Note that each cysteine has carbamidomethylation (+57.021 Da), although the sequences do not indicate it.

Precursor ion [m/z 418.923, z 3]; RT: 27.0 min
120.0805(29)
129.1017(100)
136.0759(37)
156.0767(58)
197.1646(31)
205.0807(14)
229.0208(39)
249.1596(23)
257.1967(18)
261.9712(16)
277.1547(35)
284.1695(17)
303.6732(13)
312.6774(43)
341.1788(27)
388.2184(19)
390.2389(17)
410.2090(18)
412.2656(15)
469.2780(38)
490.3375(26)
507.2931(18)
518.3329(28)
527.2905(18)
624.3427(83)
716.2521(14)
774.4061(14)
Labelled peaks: y1 156.0767, y2 284.1695, y3 412.2656, y4 527.2905, y5 624.3427, y5²⁺ 312.6774, y8²⁺ 507.2931, b4 518.3329, y5-H2O²⁺ 303.6732, b3-NH3 388.2184, a4 490.3375, internal IY-CO 249.1596, internal KK 257.1967, internal IY 277.1547, internal PDK 341.1788, internal IYL 390.2389, internal PDKK 469.2780, imm(Y) 136.0759
First choice: KIYLLPDKKH (confidence 99%)
Formula: C60H99N15O14
Calculated mass: 1253.7496 Da
Backbone bonds with an ion: 7 of 9
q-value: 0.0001
Protein: Synaptotagmin-7 (SYT7, O43581)
Species: Homo sapiens
Precursor neutral mass: 1253.747 Da
Order not fixed by the main ion series: K1-I2, Y3-L4

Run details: Sample from Homo sapiens. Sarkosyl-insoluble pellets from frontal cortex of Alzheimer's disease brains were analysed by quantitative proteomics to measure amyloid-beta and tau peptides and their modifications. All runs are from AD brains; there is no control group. Sample details: material: frontal cortex; clinical group: Alzheimer's disease. Digestion: Lys-N. For these measurements the instrument was Orbitrap Eclipse and fragmentation was done by HCD.